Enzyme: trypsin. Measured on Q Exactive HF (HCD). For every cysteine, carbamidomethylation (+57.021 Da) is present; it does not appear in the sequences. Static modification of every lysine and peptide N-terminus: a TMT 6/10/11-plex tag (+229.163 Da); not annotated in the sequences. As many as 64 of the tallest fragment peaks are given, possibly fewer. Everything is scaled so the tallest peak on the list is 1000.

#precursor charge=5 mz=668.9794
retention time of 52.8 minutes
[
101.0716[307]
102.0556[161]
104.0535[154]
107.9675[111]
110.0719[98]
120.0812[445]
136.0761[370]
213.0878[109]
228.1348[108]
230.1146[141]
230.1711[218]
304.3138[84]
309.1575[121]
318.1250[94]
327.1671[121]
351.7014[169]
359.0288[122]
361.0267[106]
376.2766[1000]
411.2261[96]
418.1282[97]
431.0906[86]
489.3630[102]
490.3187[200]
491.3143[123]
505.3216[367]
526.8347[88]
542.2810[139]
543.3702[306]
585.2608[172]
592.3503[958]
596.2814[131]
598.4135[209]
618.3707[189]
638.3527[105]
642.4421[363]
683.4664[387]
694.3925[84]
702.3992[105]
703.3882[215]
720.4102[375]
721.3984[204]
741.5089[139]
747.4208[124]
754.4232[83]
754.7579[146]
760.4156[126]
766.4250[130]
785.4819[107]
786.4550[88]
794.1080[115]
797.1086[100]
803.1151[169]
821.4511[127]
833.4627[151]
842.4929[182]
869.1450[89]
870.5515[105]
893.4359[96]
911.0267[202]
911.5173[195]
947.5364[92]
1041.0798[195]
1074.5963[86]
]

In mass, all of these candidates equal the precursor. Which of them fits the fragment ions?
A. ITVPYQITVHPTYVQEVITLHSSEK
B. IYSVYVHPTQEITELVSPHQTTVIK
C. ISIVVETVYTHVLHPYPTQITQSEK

Pick C, ISIVVETVYTHVLHPYPTQITQSEK. The matched b and y ions number 5 for A, 2 for B and 17 for C.

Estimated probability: 99%
Matched peaks:
mz,ion
376.28,y1
505.32,y2
592.35,y3
720.41,y4
821.45,y5
411.23,y5^2
703.39,y16^3
543.37,b3
642.44,b4
741.51,b5
870.55,b6
842.49,b13^2
911.03,b14^2
1041.08,b16^2
694.39,b16^3
760.42,b18^3
803.12,b19^3
702.40,y4-H2O
351.70,y4-H2O^2
230.11,int. TQ
309.16,int. PTQ-H2O
327.17,int. PTQ
101.07,immonium Q
102.06,immonium E
110.07,immonium H
136.08,immonium Y
230.17,whole tag